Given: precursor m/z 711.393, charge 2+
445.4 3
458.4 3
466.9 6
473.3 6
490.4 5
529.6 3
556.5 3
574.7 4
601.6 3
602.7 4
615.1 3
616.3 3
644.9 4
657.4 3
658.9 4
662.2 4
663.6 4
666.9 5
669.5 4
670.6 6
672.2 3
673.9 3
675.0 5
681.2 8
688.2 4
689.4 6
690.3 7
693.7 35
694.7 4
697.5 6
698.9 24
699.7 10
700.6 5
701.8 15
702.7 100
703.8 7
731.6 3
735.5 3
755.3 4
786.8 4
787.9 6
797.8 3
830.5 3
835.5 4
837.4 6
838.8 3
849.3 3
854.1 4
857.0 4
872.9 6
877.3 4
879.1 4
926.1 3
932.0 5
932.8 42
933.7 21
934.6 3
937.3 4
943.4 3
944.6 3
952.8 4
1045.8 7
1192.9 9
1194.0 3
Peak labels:
601.6,y6
932.8,y9
1045.8,y10
1192.9,y11
490.4,b4
731.6,y7-NH3
702.7,prec-H2O^2+
933.7,y9 M+1
1194.0,y11 M+1
Shortlist:
- QTFLPSFLNGIGK - good
Modified residues: none
Calculated mass: 1420.7715 Da
Bonds covered: 4 of 12
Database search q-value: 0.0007
Measured neutral mass: 1420.771 Da

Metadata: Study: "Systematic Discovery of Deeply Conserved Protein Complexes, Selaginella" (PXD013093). Source organism: Selaginella moellendorffii. The sample: run type: fraction series; material: green tissue; extract: native protein extract, size exclusion chromatography; fraction: SEC fraction 12. Proteins were cut into peptides with trypsin. MS used: Orbitrap Fusion Lumos. Low-resolution MS/MS; allow 0.5 m/z on fragment masses.